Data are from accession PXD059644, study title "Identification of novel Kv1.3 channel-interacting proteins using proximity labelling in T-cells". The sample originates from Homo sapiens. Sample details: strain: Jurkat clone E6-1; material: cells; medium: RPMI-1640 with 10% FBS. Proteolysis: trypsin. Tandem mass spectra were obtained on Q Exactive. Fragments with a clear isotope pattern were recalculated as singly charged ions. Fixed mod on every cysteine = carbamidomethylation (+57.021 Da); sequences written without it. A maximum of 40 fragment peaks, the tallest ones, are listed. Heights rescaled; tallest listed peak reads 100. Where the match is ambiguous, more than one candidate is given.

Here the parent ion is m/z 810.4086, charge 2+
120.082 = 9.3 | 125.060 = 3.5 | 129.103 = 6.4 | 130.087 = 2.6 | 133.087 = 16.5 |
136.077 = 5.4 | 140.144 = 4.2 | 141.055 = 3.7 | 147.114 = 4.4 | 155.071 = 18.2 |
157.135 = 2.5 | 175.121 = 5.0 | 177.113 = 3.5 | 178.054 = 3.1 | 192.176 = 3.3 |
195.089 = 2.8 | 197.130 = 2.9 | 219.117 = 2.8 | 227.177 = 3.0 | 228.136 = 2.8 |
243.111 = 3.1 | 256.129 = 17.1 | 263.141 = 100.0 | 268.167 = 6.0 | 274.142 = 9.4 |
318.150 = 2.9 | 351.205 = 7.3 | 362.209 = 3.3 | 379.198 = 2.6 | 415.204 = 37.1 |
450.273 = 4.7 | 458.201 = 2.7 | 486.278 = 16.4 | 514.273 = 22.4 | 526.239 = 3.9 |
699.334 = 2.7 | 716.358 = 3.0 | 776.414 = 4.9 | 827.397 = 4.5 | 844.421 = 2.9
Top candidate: SSVLSNQQPGLM[Oxidation]VPF (prob. 0.60); or SSVLSNQQP[Oxidation]GLMVPF (prob. 0.25)
Source protein: Protein transport protein Sec24A (SEC24A, O95486); Residues: 880-894; Neutral mass: 1618.803 Da
Explained peaks, taking the likeliest candidate:
120.082 = 9.3 immonium F | 125.060 = 3.5 none | 129.103 = 6.4 none | 130.087 = 2.6 none | 133.087 = 16.5 none |
136.077 = 5.4 none | 140.144 = 4.2 none | 141.055 = 3.7 none | 147.114 = 4.4 none | 155.071 = 18.2 none |
157.135 = 2.5 none | 175.121 = 5.0 none | 177.113 = 3.5 none | 178.054 = 3.1 none | 192.176 = 3.3 none |
195.089 = 2.8 none | 197.130 = 2.9 int(VP) | 219.117 = 2.8 none | 227.177 = 3.0 none | 228.136 = 2.8 none |
243.111 = 3.1 int(NQ) | 256.129 = 17.1 b3-H2O | 263.141 = 100.0 y2 | 268.167 = 6.0 int(PGL) | 274.142 = 9.4 b3 |
318.150 = 2.9 int(GLM[Oxidation]) | 351.205 = 7.3 none | 362.209 = 3.3 y3 | 379.198 = 2.6 none | 415.204 = 37.1 int(PGLM[Oxidation]) |
450.273 = 4.7 none | 458.201 = 2.7 int(SNQQ) | 486.278 = 16.4 none | 514.273 = 22.4 int(PGLM[Oxidation]V) | 526.239 = 3.9 none |
699.334 = 2.7 b7-NH3 | 716.358 = 3.0 b7 | 776.414 = 4.9 y7 | 827.397 = 4.5 b8-NH3 | 844.421 = 2.9 b8